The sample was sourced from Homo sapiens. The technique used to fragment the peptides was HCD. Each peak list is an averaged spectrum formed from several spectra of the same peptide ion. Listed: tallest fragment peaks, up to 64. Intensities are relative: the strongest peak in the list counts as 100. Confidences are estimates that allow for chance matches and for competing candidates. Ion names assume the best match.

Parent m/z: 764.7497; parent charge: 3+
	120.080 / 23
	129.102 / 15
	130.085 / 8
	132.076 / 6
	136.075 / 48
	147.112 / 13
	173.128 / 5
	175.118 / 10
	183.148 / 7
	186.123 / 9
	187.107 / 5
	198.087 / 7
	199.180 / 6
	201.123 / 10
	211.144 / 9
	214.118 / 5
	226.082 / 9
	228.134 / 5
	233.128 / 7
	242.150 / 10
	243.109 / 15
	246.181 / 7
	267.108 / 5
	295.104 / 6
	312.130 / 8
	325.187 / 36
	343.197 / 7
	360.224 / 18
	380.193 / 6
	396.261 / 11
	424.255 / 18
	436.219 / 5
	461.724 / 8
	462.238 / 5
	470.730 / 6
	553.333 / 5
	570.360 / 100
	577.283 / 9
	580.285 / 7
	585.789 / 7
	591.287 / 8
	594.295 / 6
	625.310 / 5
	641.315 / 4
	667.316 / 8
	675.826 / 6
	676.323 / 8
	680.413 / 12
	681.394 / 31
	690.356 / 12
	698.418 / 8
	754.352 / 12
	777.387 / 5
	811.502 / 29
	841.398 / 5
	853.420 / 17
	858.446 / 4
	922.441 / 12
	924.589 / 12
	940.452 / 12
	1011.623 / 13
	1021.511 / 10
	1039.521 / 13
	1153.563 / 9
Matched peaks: 129.102 = y1-H2O | 130.085 = y1-NH3 | 136.075 = imm Y | 147.112 = y1 | 173.128 = internal SL-CO | 183.148 = internal PL-CO | 186.123 = internal VN-CO | 187.107 = internal VS | 201.123 = internal SL | 211.144 = internal PL | 214.118 = internal VN | 228.134 = internal LN | 233.128 = a2 | 242.150 = internal LQ | 243.109 = internal NQ | 246.181 = y2 | 267.108 = internal HE | 325.187 = internal PLN | 343.197 = y3-NH3 | 360.224 = y3 | 380.193 = internal IHE | 424.255 = internal PLNV | 461.724 = b9-H2O 2+ | 462.238 = internal PGGIH | 470.730 = b9 2+ | 553.333 = y5-NH3 | 570.360 = y5 | 577.283 = b11 2+ | 591.287 = internal PGGIHE | 625.310 = b6 | 641.315 = b12 2+ | 675.826 = b13-H2O 2+ | 676.323 = b13-NH3 2+ | 681.394 = y6-NH3 | 698.418 = y6 | 754.352 = b7 | 811.502 = y7 | 853.420 = b8 | 922.441 = b9-H2O | 924.589 = y8 | 940.452 = b9 | 1011.623 = y9 | 1021.511 = b10-H2O | 1039.521 = b10 | 1153.563 = b11
Proposed sequence: YPGGIHEVSVNQSLLQPLNVK (0.99)
Mods: none
Formula: C103H166N28O31
Calculated monoisotopic mass: 2291.2274 Da
Share of listed intensity explained: 80%
Backbone bonds with an ion: 14 of 20
Organism: Homo sapiens